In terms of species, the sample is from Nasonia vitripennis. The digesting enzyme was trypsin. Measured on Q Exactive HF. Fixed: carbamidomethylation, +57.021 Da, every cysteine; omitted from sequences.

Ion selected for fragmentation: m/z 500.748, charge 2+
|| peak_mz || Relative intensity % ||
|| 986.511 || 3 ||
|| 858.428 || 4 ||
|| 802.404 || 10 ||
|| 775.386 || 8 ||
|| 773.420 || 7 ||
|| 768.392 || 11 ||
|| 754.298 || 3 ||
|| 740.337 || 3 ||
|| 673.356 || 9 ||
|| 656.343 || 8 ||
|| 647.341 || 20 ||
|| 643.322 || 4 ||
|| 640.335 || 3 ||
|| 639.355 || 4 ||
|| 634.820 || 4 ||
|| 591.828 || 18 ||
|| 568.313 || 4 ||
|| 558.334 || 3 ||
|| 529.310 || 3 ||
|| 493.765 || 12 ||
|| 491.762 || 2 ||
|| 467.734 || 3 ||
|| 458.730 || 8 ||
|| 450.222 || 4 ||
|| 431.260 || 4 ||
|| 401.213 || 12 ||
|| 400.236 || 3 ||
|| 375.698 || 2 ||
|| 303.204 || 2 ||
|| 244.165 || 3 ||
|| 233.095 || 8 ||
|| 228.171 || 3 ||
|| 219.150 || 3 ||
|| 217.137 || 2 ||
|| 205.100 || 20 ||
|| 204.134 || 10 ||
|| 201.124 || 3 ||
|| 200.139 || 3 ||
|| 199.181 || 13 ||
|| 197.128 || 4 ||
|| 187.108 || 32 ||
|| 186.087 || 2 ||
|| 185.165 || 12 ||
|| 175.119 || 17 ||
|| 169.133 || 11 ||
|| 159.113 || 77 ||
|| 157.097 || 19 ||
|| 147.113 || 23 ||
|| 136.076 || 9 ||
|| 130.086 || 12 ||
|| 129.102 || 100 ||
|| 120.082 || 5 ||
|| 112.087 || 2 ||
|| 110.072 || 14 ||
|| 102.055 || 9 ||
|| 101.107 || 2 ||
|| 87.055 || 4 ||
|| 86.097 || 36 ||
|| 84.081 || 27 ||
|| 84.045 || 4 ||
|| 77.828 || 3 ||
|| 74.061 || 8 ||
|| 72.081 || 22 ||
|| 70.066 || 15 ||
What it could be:
- TMEAHGLGGK (confident)
Modifications: none
Elemental formula: C41H69N13O14S
Intensity explained: 47%
Annotation: 74.06 -> a1, 84.05 -> Imm-E-H2O, 84.08 -> Imm-K-NH3, 86.10 -> Imm-L/I, 101.11 -> Imm-K, 102.06 -> Imm-E, 110.07 -> Imm-H, 129.10 -> y1-H2O, 130.09 -> y1-NH3, 147.11 -> y1, 187.11 -> y2-NH3, 204.13 -> y2, 205.10 -> a2, 233.10 -> b2, 375.70 -> y8-H2O^2+, 431.26 -> y5, 450.22 -> y9^2+, 568.31 -> y6, 639.36 -> y7, 740.34 -> b7, 768.39 -> y8